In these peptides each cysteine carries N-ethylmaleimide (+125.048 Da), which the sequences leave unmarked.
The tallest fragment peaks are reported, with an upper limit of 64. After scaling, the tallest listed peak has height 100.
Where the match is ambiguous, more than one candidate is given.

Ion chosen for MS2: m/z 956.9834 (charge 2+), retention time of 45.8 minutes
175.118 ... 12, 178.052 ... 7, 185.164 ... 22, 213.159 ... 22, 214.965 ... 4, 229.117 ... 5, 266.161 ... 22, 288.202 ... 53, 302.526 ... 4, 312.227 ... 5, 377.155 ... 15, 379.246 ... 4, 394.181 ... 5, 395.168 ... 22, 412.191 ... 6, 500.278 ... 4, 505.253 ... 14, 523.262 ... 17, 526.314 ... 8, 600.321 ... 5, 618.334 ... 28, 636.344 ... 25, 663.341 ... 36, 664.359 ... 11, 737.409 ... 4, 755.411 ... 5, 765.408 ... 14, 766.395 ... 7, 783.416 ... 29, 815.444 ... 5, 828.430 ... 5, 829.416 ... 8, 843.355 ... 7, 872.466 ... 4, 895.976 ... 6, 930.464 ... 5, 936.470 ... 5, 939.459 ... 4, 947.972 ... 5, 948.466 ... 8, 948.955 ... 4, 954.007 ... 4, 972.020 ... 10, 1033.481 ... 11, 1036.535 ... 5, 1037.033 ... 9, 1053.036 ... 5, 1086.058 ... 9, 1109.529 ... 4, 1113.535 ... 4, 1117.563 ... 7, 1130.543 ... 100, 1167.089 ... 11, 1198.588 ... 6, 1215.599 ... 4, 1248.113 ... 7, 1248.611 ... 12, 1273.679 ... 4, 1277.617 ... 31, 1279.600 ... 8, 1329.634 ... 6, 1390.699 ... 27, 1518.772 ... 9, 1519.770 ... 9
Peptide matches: {"EQHKLFPPSADYPDLR": 0.99}
Modified residues: none
Formula: C87H129N23O26
Monoisotopic mass: 1911.9479 Da
Measured neutral mass: 1911.952 Da
Order taken from the database: E1-Q2, P8-D11, P13-D14
Fragment assignments: 175.118 = y1 +R | 288.202 = y2 +L | 500.278 = y4 +PD | 663.341 = y5 +Y | 1033.481 = y9 | 1130.543 = y10 +P | 1277.617 = y11 +F | 1390.699 = y12 +L | 1518.772 = y13 +K | 828.430 = y14++ +H | 395.168 = b3 +EQH | 523.262 = b4 +K | 636.344 = b5 +L | 783.416 = b6 +F | 1113.535 = y10-NH3 | 377.155 = b3-H2O | 505.253 = b4-H2O | 618.334 = b5-H2O | 765.408 = b6-H2O | 766.395 = b6-NH3 | 1117.563 = b10-H2O | 947.972 = p-H2O++ | 948.466 = p-NH3++ | 229.117 = int. DL | 266.161 = int. HK | 379.246 = int. HKL | 526.314 = int. HKLF | 1519.770 = y13 isotope

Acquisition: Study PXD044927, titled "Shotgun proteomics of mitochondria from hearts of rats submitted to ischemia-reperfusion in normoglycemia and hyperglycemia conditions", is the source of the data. Sample species: Rattus norvegicus. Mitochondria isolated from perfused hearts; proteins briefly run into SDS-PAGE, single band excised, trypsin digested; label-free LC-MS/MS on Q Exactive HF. Digestion enzyme: trypsin. The data come from Q Exactive HF.